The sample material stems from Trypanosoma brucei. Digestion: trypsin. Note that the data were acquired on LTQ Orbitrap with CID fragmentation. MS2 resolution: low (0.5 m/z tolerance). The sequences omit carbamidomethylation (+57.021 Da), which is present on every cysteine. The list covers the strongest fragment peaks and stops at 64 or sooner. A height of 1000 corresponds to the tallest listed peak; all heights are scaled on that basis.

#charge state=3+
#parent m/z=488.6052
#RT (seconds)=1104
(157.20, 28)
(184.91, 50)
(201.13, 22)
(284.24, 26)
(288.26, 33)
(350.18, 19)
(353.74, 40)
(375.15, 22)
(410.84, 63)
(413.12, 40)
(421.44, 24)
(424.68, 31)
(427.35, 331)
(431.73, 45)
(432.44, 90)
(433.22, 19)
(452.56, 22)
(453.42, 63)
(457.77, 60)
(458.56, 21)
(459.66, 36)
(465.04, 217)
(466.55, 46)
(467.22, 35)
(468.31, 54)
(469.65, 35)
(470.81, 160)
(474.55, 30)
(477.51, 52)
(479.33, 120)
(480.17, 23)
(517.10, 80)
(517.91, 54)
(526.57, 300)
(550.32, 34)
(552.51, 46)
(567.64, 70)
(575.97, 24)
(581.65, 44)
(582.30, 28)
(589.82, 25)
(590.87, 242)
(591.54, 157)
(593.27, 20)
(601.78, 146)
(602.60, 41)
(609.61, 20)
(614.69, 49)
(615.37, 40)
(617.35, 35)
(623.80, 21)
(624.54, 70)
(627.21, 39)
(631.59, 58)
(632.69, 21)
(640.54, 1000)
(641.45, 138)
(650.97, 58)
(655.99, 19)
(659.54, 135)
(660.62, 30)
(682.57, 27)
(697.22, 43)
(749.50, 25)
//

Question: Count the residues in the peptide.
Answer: Residue count: 13.

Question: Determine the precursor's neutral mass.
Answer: That works out to 1462.794 Da: (m/z − 1.00728) × 3.

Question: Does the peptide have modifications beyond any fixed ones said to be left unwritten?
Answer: None.

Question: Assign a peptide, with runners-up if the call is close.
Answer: ALVEHRNPDTLAK
ID confidence: 99%

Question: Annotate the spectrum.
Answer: 284.24 -> b3+, 427.35 -> y11+++, 432.44 -> y4+, 465.04 -> y12+++, 517.10 -> b9++, 526.57 -> y9++, 550.32 -> b5+, 590.87 -> y10++, 640.54 -> y11++, 659.54 -> b12++

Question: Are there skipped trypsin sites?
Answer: The enzyme failed to cut after R6, giving a count of 1.

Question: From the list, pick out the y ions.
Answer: y4, y9, y10, y11 and y12.

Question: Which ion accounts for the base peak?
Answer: The m/z 640.54 peak is y11++, meaning the last 11 residues (VEHRNPDTLAK), charge 2+.

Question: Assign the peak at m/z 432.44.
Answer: The peak at m/z 432.44 comes from y4+, that is, the last 4 residues (TLAK), charge 1+.